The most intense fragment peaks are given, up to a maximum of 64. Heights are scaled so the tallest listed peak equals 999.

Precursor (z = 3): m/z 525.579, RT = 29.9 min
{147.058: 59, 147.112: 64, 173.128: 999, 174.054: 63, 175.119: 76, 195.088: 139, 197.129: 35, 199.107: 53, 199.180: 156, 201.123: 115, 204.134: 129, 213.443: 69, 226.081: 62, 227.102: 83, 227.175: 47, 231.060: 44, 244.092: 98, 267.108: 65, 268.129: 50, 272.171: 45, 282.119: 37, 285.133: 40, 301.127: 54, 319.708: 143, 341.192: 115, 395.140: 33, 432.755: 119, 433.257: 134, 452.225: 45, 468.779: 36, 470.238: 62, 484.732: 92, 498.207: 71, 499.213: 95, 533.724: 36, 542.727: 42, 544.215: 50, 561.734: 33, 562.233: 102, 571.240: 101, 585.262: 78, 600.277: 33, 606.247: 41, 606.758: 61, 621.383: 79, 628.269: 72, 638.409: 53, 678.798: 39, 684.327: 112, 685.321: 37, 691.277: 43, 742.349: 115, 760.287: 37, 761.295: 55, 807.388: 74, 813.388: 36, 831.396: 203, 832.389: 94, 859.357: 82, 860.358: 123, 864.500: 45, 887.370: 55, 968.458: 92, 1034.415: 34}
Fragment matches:
| m/z | ion |
|---|---|
| 147.112 | y1 +K |
| 204.134 | y2 +G |
| 341.192 | y3 +H |
| 470.238 | y4 +E |
| 585.262 | y5 +D |
| 684.327 | y6 +V |
| 831.396 | y7 +F |
| 968.458 | y8 +H |
| 484.732 | y8^2 |
| 201.123 | b2 +SL |
| 452.225 | y4-H2O |
| 813.388 | y7-H2O |
| 678.798 | y11-H2O^2 |
| 173.128 | a2 |
| 544.215 | internal ENYH |
Peptide matches: {"SLENYHFVDEHGK": "near certain"}
Theoretical neutral mass: 1573.7161 Da
Intensity explained: 40%
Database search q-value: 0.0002
Protein: Clathrin interactor 1 (CLINT1, Q14677)
Location: 110-122
Species: Homo sapiens
Precursor neutral mass: 1573.715 Da

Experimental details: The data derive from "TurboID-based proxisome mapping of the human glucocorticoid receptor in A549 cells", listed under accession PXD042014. Sample origin: Homo sapiens. Doxycycline-induced TurboID-GR A549 cells biotin-labelled 2 h with ligand; RIPA lysis, streptavidin sepharose pull-down, on-bead trypsin digestion, C18 cleanup; nanoLC (Aurora C18, 90 min) Q Exactive HF, DDA top-12, label-free. Conditions of this sample: strain: A549; material: cells; extract: streptavidin pull-down of biotinylated proteins. The proteins were cleaved with trypsin. Instrument: Q Exactive HF; fragmentation: HCD.